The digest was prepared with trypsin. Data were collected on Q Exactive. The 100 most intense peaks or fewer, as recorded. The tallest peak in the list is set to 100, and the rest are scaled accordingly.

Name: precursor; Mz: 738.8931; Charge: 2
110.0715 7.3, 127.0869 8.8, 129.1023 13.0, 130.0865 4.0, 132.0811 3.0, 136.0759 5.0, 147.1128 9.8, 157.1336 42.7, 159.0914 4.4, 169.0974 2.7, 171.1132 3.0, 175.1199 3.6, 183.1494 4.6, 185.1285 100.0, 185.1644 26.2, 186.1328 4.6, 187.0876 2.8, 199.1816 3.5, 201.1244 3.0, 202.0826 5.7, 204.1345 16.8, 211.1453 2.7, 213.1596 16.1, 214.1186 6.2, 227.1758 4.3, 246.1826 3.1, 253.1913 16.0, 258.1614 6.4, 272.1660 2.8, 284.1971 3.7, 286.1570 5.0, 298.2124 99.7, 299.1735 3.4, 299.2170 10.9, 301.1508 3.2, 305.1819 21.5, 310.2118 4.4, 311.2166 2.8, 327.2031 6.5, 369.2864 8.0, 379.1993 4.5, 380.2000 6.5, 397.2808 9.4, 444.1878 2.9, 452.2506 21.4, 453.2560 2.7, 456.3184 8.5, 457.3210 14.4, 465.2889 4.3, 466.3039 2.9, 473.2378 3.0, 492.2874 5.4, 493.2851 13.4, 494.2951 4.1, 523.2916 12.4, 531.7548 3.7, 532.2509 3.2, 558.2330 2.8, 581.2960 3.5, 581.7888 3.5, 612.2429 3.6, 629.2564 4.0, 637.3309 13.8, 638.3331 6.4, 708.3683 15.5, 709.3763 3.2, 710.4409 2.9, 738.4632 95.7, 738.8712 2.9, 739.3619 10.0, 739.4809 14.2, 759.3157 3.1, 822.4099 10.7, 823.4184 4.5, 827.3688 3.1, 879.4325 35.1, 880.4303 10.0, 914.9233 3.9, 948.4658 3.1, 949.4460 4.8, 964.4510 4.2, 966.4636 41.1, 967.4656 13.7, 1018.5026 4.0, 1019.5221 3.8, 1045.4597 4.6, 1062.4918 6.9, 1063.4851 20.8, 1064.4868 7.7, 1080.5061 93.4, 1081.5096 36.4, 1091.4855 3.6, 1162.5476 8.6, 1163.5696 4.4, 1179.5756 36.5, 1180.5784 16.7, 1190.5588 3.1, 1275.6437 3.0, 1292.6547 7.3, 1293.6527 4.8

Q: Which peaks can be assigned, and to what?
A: 129.1023 is y1-18 | 130.0865 is y1-17 | 147.1128 is y1 | 157.1336 is a2 | 185.1285 is b2 | 185.1644 is LV-28 internal | 186.1328 is b2 isotope | 199.1816 is LL-28 internal | 202.0826 is NS internal | 204.1345 is y2 | 213.1596 is LV internal | 214.1186 is VN internal | 227.1758 is LL internal | 298.2124 is b3 | 299.2170 is b3 isotope | 301.1508 is VNS internal | 305.1819 is y3 | 327.2031 is LVN internal | 369.2864 is a4 | 397.2808 is b4 | 452.2506 is y4 | 453.2560 is y4 isotope | 494.2951 is b5-17 | 523.2916 is y5 | 531.7548 is y11-18^2 | 637.3309 is y6 | 638.3331 is y6 isotope | 708.3683 is y7 | 709.3763 is y7 isotope | 822.4099 is y8 | 823.4184 is y8 isotope | 879.4325 is y9 | 880.4303 is y9 isotope | 949.4460 is y10-17 | 966.4636 is y10 | 967.4656 is y10 isotope | 1062.4918 is y11-18 | 1063.4851 is y11-17 | 1064.4868 is y11-17 isotope | 1080.5061 is y11 | 1081.5096 is y11 isotope | 1162.5476 is y12-17 | 1179.5756 is y12 | 1180.5784 is y12 isotope | 1275.6437 is y13-17 | 1292.6547 is y13 | 1293.6527 is y13 isotope

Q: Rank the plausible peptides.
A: ALLVNSGNANAFTGK
P(correct): 0.99
Other candidates: none found

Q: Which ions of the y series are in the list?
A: y1, y2, y3, y4, y5, y6, y7, y8, y9, y10, y11, y12 and y13.

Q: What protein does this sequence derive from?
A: Arginine biosynthesis bifunctional protein ArgJ (argJ, A0A9W6GSB4, Methylocystis echinoides), residues 80 to 94 (other genes whose proteins hold it: 1).

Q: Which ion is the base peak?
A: At m/z 185.1285 the ion is b2, which denotes the first 2 residues (AL), charge 1+.

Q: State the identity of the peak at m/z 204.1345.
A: m/z 204.1345 is due to y2, that is, the last 2 residues (GK), charge 1+.